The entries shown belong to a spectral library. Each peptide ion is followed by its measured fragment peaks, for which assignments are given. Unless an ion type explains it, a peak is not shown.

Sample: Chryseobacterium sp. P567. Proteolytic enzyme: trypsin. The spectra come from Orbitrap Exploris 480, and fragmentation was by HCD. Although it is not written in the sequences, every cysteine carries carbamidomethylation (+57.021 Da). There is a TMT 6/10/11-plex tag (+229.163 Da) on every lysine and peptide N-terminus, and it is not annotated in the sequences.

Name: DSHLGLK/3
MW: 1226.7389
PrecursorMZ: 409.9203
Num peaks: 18
110.071 100 imm(H)
143.118 4 int LG-CO
171.113 4 int LG
230.170 42 intact tag
276.142 4 b3-H2O^2+
285.148 35 b3^2+
345.198 14 b1
370.202 12 b5^2+
376.276 71 y1
404.234 12 a2
414.220 6 b2-H2O
432.229 40 b2
489.360 23 y2
541.294 27 a3
546.382 95 y3
551.279 4 b3-H2O
569.288 66 b3
659.466 17 y4
ID confidence: near certain, 98%

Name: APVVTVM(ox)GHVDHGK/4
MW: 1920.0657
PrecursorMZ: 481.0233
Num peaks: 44
110.071 22 imm(H)
167.093 3 int GH-CO
173.128 17 int VT-CO
183.113 5 int VT-H2O
195.087 8 int GH
201.123 7 int VT
209.139 3 int HV-CO
230.170 13 intact tag
237.135 3 int HV
273.212 5 a1
285.682 8 y3^2+
294.156 3 int GHV
301.207 55 b1
342.123 4 int M(ox)GH
343.196 3 y4^2+
352.161 2 int HVD
376.279 7 y1
392.729 6 y5^2+
398.260 12 b2
409.182 4 int GHVD
433.297 34 y2
441.192 3 int VM(ox)GH
461.259 14 y6^2+
469.333 22 a3
489.769 22 y7^2+
497.328 100 b3
531.288 33 y8-CH4SO^2+
554.282 4 y8-H2O^2+
563.286 26 y8^2+
568.401 7 a4
570.356 30 y3
580.822 15 y9-CH4SO^2+
596.397 36 b4
612.821 10 y9^2+
631.346 22 y10-CH4SO^2+
654.340 3 y10-H2O^2+
663.345 15 y10^2+
679.433 13 b5-H2O
680.881 4 y11-CH4SO^2+
685.382 30 y4
697.444 16 b5
712.879 2 y11^2+
784.450 15 y5
978.528 3 y7
ID confidence: near certain, 99%

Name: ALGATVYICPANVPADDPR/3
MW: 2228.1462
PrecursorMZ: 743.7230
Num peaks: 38
133.043 12 imm(C(cam))
136.076 38 imm(Y)
141.102 3 int PA-CO
158.092 1 y1-NH3
169.097 4 int PA
175.119 9 y1
230.170 2 intact tag
254.161 2 y2-H2O
255.145 5 y2-NH3
272.172 100 y2
274.122 1 int IC
283.140 10 int PAN
301.207 2 b1
329.128 3 int CPA
382.208 4 int PANV
387.198 1 y3
399.151 5 int PADD
414.292 3 b2
443.171 3 int CPAN
471.312 3 b3
542.350 7 b4
615.402 2 a5
625.387 10 b5-H2O
643.397 25 b5
653.290 1 y6-NH3
670.315 16 y6
724.455 9 b6-H2O
769.382 2 y7
877.533 3 a7
883.425 3 y8
905.528 32 b7
954.462 2 y9
990.614 1 a8
1018.613 10 b8
1051.516 16 y10
1150.650 1 a9
1178.644 3 b9
1211.546 3 y11
ID confidence: near certain, 99%

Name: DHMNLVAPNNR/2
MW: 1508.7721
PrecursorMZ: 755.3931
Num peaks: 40
110.071 14 imm(H)
112.087 7 imm(R-NH3)
158.092 6 y1-NH3
175.119 35 y1
212.103 12 int PN
230.170 34 intact tag
269.107 6 int HM
272.135 13 y2-NH3
289.162 6 y2
326.146 9 int PNN
345.197 96 b1
386.178 10 y3-NH3
420.715 27 b5^2+
454.261 22 a2
470.249 6 b6^2+
482.256 52 b2
483.229 39 y4-NH3
500.257 47 y4
505.768 5 b7^2+
554.268 18 y5-NH3
571.294 45 y5
583.301 6 y10^2+
585.302 9 a3
613.296 29 b3
670.363 29 y6
699.344 7 a4
727.339 48 b4
746.387 27 p-H2O^2+
746.880 48 p-NH3^2+
783.445 22 y7
812.427 25 a5
840.421 53 b5
880.461 9 y8-NH3
897.488 50 y8
911.496 11 a6
939.490 65 b6
1010.528 51 b7
1028.529 46 y9
1148.562 9 y10-NH3
1165.588 100 y10
ID confidence: near certain, 99%

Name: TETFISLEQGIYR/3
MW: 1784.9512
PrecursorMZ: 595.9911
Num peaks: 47
120.081 49 imm(F)
136.076 10 imm(Y)
158.092 3 y1-NH3
173.128 20 int IS-CO
175.119 20 y1
183.113 4 int IS-H2O
186.087 2 int QG
201.123 10 int IS
215.139 3 int LE-CO
230.170 3 intact tag
240.098 5 int EQ-H2O
243.134 3 int LE
258.107 2 int EQ
297.120 3 int EQG-H2O
299.172 3 int QGI
315.130 2 int EQG
321.156 12 y2-NH3
331.218 4 b1
338.182 16 y2
432.266 2 a2
451.267 5 y3
460.261 15 b2
491.261 2 y4-NH3
508.288 35 y4
533.313 7 a3
543.297 16 b3-H2O
561.308 62 b3
619.320 11 y5-NH3
636.347 41 y5
680.382 23 a4
690.365 13 b4-H2O
708.376 100 b4
747.378 9 y6-H2O
748.367 4 y6-NH3
765.388 47 y6
793.465 5 a5
821.459 22 b5
878.472 20 y7
880.496 2 a6
890.481 33 b6-H2O
908.491 22 b6
947.494 4 y8-H2O
948.480 3 y8-NH3
965.504 52 y8
1003.564 3 b7-H2O
1078.591 4 y9
1150.617 2 b8
ID confidence: near certain, 99%